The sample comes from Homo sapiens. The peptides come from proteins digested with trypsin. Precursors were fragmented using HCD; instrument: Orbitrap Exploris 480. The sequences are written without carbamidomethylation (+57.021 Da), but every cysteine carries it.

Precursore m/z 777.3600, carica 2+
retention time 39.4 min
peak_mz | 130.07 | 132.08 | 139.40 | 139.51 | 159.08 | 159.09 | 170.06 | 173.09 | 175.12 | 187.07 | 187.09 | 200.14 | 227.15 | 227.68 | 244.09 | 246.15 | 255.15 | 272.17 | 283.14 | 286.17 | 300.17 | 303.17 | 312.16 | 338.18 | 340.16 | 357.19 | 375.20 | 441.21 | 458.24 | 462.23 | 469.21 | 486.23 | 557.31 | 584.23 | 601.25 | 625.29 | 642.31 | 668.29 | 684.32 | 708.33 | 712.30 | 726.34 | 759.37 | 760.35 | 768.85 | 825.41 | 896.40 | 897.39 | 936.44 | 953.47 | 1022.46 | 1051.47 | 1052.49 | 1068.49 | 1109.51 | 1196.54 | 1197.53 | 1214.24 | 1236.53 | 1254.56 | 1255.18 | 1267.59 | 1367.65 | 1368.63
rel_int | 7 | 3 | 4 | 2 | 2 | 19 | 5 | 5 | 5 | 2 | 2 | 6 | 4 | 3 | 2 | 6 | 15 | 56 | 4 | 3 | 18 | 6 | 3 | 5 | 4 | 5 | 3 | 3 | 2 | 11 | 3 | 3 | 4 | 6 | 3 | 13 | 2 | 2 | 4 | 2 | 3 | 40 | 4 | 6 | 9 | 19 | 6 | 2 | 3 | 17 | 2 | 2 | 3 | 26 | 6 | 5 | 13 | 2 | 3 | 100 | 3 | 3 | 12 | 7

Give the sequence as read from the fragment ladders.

The 2+ precursor ion, m/z 777.3600, has neutral mass 1552.705 Da.

Reading from the C-terminal end, the y series starts at water plus a proton (19.018):
y1 175.12: +156.10 = R
y2 246.15: +71.03 = A
y3 375.20: +129.05 = E
y4 462.23: +87.03 = S
y5 625.29: +163.06 = Y
y6 726.34: +101.05 = T
y7 825.41: +99.07 = V
y8 953.47: +128.06 = Q
y9 1068.49: +115.02 = D
y10 1197.53: +129.04 = E
y11 1254.56: +57.03 = G
y12 1367.65: +113.09 = L/I
Delta mass, final y ion to intact peptide (MH+): 186.06 = W

b series, reading in from the N-terminus, initial value a proton (1.007):
b2 300.17: +299.16 = a gap consistent with L/I + W
b3 357.19: +57.02 = G
b4 486.23: +129.04 = E
b5 601.25: +115.02 = D

The matching sequence is WLGEDQVTYSEAR, which has a calculated mass of 1552.716 Da. Caveat: nothing in these steps tells L from I.

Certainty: firm
Ion assignments:
| m/z | ion |
|---|---|
| 175.12 | y1 |
| 246.15 | y2 |
| 375.20 | y3 |
| 462.23 | y4 |
| 625.29 | y5 |
| 726.34 | y6 |
| 825.41 | y7 |
| 953.47 | y8 |
| 1068.49 | y9 |
| 1197.53 | y10 |
| 1254.56 | y11 |
| 1367.65 | y12 |
| 684.32 | y12++ |
| 300.17 | b2 |
| 357.19 | b3 |
| 486.23 | b4 |
| 601.25 | b5 |
| 708.33 | y6-H2O |
| 936.44 | y8-NH3 |
| 1051.47 | y9-NH3 |
| 1236.53 | y11-H2O |
| 712.30 | b6-NH3 |
| 272.17 | a2 |
| 458.24 | a4 |
| 768.85 | p-NH3++ |
| 159.08 | int(GE-CO) |
| 187.07 | int(GE) |
| 244.09 | int(DQ) |
| 159.09 | Imm-W |